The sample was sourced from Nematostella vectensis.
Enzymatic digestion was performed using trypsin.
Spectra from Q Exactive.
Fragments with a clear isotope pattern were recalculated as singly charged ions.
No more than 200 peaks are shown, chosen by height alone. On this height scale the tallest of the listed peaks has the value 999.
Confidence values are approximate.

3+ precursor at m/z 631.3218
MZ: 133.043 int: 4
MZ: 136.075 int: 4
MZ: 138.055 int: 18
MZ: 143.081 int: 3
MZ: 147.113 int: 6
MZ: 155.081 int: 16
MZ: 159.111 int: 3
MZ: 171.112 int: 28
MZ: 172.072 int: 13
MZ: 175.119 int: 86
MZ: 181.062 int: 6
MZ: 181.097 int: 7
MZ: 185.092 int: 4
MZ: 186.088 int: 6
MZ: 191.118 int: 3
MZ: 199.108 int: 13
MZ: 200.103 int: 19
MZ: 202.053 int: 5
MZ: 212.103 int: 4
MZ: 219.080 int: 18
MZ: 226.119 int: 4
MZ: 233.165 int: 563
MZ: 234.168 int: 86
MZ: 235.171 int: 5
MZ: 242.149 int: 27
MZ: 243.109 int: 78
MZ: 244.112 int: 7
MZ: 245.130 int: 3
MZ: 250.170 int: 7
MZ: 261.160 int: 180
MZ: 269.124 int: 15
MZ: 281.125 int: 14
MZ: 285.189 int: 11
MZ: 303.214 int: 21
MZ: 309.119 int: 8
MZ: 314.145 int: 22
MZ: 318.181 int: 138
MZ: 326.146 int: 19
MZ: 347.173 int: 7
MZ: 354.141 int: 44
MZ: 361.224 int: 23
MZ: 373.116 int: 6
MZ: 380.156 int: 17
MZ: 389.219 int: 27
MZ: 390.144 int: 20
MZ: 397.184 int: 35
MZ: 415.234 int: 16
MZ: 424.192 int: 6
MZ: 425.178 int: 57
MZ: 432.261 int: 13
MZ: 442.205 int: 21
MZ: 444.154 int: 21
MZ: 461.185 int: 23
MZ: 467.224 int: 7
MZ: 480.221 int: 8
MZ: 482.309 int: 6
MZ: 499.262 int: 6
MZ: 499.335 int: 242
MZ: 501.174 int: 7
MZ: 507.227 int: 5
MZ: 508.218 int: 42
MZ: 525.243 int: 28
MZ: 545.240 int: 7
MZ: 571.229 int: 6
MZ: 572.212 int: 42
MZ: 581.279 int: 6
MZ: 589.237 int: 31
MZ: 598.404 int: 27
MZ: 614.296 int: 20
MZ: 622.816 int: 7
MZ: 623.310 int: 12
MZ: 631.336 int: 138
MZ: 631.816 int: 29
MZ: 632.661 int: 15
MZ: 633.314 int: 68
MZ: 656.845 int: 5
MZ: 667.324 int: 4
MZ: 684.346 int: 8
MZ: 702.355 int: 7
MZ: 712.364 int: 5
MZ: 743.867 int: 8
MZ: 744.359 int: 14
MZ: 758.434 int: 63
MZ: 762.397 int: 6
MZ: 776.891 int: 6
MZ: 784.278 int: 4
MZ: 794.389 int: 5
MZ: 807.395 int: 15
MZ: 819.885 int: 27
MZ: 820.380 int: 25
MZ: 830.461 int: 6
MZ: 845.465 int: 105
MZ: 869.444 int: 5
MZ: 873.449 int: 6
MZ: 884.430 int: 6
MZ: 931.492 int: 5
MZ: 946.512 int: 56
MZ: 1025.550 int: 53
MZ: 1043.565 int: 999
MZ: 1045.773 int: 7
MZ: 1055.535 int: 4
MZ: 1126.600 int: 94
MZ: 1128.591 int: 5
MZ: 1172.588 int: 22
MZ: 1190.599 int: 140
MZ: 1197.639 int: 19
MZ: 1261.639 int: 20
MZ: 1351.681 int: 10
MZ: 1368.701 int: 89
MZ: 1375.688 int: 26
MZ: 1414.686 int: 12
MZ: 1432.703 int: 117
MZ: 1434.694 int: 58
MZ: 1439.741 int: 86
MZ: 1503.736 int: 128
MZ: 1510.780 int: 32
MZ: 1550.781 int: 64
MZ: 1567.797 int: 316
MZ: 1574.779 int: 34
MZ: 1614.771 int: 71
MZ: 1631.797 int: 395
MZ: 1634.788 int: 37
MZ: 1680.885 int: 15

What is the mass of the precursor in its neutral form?
M = (m/z − 1.00728) × 3 = 1890.944 Da.

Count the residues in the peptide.
It contains 18 residues.

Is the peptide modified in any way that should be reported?
Yes. Reportable: oxidation on M9 and carbamidomethylation on C13.

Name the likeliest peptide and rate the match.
{"FLGAAGNAM(ox)PTSC(cam)VPVKR": "99%"}

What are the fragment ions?
133.043  immonium C(cam)
143.081  AA internal
171.112  LG internal
172.072  GN internal
175.119  y1
181.097  PT-H2O internal
186.088  NA internal
199.108  PT internal
200.103  GAA internal
219.080  AM(ox) internal
233.165  a2
234.168  a2 M+1
235.171  a2 M+2
242.149  LGA internal
243.109  AGN internal
244.112  AGN internal M+1
250.170  y4++
261.160  b2
303.214  y2
314.145  AAGN internal
318.181  b3
361.224  a4
389.219  b4
390.144  GNAM(ox) internal
482.309  y4-NH3
499.262  b6-H2O
499.335  y4
545.240  PTSC(cam)V internal
598.404  y5
614.296  b7-NH3
622.816  y11-NH3++
684.346  b8-H2O
702.355  b8
743.867  y14-NH3++
758.434  y6
807.395  y16-H2O++
845.465  y7
946.512  y8
1025.550  y9-H2O
1043.565  y9
1126.600  y10-CH4SO
1172.588  y10-H2O
1190.599  y10
1197.639  y11-CH4SO
1261.639  y11
1368.701  y13-CH4SO
1375.688  y12
1414.686  y13-H2O
1432.703  y13
1439.741  y14-CH4SO
1503.736  y14
1510.780  y15-CH4SO
1567.797  y16-CH4SO
1574.779  y15
1614.771  y16-NH3
1631.797  y16
1680.885  y17-CH4SO

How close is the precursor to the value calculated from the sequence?
m/z calculated: 631.3221. Resulting error: -0.5 ppm.

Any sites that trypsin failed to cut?
The peptide has 1, after K17.

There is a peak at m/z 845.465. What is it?
The ion y7 gives the peak at m/z 845.465; it corresponds to the last 7 residues (SCVPVKR), charge 1+.